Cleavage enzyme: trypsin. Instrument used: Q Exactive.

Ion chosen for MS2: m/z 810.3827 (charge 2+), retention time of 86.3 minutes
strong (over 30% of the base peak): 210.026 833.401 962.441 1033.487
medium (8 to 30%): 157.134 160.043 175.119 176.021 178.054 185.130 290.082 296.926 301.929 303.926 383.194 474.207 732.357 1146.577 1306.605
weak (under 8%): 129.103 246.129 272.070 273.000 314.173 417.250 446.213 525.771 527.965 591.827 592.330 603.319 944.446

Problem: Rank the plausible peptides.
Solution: LAEC(cam)IAETEADIER (confidence 0.99)

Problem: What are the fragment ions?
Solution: [(157.134, "a2"), (175.119, "y1"), (185.130, "b2"), (272.070, "internal-EC(cam)-H2O"), (290.082, "internal-EC(cam)"), (314.173, "b3"), (417.250, "y3"), (446.213, "a4"), (474.207, "b4"), (603.319, "y5"), (732.357, "y6"), (833.401, "y7"), (944.446, "y8-H2O"), (962.441, "y8"), (1033.487, "y9"), (1146.577, "y10"), (1306.605, "y11")]

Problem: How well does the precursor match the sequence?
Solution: The computed m/z is 810.3827; the error is therefore 0.0 ppm.

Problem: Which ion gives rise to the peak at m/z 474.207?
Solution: For m/z 474.207, the assignment is b4: the first 4 residues (LAEC), charge 1+.